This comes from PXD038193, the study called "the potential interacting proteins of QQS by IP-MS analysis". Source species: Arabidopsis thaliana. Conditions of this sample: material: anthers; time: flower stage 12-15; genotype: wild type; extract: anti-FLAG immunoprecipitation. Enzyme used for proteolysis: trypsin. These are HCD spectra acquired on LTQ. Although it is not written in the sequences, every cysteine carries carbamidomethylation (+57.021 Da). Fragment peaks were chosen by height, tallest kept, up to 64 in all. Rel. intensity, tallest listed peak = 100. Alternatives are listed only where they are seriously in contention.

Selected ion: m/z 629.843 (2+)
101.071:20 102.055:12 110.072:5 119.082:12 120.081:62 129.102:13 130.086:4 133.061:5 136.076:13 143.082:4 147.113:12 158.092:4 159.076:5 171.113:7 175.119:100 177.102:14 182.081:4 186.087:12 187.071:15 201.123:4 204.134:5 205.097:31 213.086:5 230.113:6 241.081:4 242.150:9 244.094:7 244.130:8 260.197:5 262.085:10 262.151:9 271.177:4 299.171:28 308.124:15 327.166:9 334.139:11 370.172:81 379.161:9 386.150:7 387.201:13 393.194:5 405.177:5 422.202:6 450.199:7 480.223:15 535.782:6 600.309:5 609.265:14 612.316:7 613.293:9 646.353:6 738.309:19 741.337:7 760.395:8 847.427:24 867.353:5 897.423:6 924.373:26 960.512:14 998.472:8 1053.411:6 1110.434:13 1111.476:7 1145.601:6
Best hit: IGQLSNSNGQIK
Confidence: good, 90%
Alternative assignments: none found
PTMs: none
Monoisotopic mass: 1257.6677 Da
Matched intensity: 19%
Cleavages seen: 8 of 11
Neutral mass: 1257.671 Da
Marked peaks: 147.11 is y1 | 260.20 is y2 | 646.35 is y6 | 760.40 is y7 | 847.43 is y8 | 960.51 is y9 | 1145.60 is y11 | 171.11 is b2 | 299.17 is b3 | 129.10 is y1-H2O | 130.09 is y1-NH3 | 535.78 is y10-H2O²⁺ | 271.18 is a3 | 101.07 is immonium Q